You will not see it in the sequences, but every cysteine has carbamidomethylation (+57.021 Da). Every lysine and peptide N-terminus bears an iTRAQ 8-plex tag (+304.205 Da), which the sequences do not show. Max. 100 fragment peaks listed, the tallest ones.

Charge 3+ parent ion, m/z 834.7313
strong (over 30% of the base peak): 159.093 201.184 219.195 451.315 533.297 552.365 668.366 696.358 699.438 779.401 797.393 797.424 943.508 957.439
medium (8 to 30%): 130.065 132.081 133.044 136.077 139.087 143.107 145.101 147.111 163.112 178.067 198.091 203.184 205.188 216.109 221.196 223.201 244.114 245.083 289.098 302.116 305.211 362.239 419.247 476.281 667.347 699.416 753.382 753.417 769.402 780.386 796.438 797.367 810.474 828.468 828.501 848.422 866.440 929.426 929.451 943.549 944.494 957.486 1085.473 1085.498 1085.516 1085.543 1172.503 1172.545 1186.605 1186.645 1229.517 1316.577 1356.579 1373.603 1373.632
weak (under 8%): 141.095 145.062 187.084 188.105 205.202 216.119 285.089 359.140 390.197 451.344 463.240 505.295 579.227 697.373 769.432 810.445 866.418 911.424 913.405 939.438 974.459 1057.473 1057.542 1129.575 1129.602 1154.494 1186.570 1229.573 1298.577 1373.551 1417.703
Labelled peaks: 133.044 is imm. C(cam); 136.077 is imm. Y; 145.062 is internal SG; 159.093 is imm. W; 289.098 is internal CQ; 302.116 is internal WD; 305.211 is intact tag; 362.239 is b_1+; 419.247 is b_2+; 451.315 is y_1+; 476.281 is b_3+; 533.297 is b_4+; 552.365 is y_2+; 668.366 is a_5+; 696.358 is b_5+; 699.438 is y_3+; 779.401 is b_6-H2O+; 797.424 is b_6+; 810.474 is y_4-H2O+; 828.468 is y_4+; 929.451 is a_7+; 939.438 is b_7-H2O+; 943.508 is y_5+; 957.439 is b_7+; 1085.498 is b_8+; 1129.575 is y_6+; 1172.545 is b_9+; 1186.605 is y_7+; 1229.573 is b_10+; 1298.577 is b_11-H2O+; 1316.577 is b_11+; 1356.579 is b_12-NH3+; 1373.603 is b_12+; 1417.703 is y_10+
Suggested sequence: GGGGYTCQSGSGWDEFTK, probability 0.99
Modified residues: only the fixed ones
Molecular formula: C94[13C]14H160N28[15N]2O36S
Calculated mass: 2501.1743 Da
Precursor error: -0.9 ppm
Intensity explained: 58%
Protein's organism: Felis catus

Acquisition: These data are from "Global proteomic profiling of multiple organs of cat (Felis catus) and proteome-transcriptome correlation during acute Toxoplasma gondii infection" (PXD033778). Sample from Felis catus. The sample: time: 7 days post-infection. The digest was prepared with trypsin. The mass spectrometer used for acquisition was TripleTOF 5600.